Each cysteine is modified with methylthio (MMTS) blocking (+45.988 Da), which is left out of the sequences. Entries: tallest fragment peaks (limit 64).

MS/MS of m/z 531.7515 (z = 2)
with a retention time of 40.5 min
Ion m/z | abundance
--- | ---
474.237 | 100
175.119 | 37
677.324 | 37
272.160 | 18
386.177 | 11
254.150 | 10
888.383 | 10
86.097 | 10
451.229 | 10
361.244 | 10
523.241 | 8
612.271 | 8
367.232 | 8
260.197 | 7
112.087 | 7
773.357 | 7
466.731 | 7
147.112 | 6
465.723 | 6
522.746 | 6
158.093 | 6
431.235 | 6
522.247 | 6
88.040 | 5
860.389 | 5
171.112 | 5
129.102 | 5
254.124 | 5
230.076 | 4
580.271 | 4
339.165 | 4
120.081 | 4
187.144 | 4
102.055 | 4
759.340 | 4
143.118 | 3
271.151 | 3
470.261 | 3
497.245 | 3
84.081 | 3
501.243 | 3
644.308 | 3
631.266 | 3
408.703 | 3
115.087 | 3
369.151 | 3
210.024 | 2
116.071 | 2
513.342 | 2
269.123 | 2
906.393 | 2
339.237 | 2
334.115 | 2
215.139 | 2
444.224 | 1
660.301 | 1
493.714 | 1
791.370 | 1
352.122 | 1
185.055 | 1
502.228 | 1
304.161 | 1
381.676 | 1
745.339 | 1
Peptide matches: {"DNRPEFER": "99%"}
Modifications: none | Calculated mass: 1061.4890 Da | Intensity explained: 65% | Bonds covered: 7 of 7 | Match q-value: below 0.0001 | Protein: Ubiquitin-conjugating enzyme E2 7 (UBC7, Q02159) | Protein positions: 146-153 | Precursor neutral mass: 1061.488 Da | Order not fixed by the main ion series: none
Matched peaks: 88.04 a1; 102.06 imm(E); 112.09 imm(R-NH3); 120.08 imm(F); 158.09 y1-NH3; 175.12 y1; 230.08 b2; 271.15 internal-NR; 304.16 y2; 339.17 y5²⁺; 369.15 b3-NH3; 386.18 b3; 408.70 y6-NH3²⁺; 451.23 y3; 465.72 y7-NH3²⁺; 474.24 y7²⁺; 497.25 internal-NRPE; 522.75 prec-H2O²⁺; 523.24 prec-NH3²⁺; 580.27 y4; 612.27 b5; 660.30 y5-NH3; 677.32 y5; 759.34 b6; 860.39 a7; 888.38 b7

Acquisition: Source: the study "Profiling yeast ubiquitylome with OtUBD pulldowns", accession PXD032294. The analysed material came from Saccharomyces cerevisiae. The sample: material: whole cell lysate, affinity pulldown eluate; medium: YPD; time: mid-exponential phase. The peptides result from digestion with trypsin. MS/MS acquired on Q Exactive.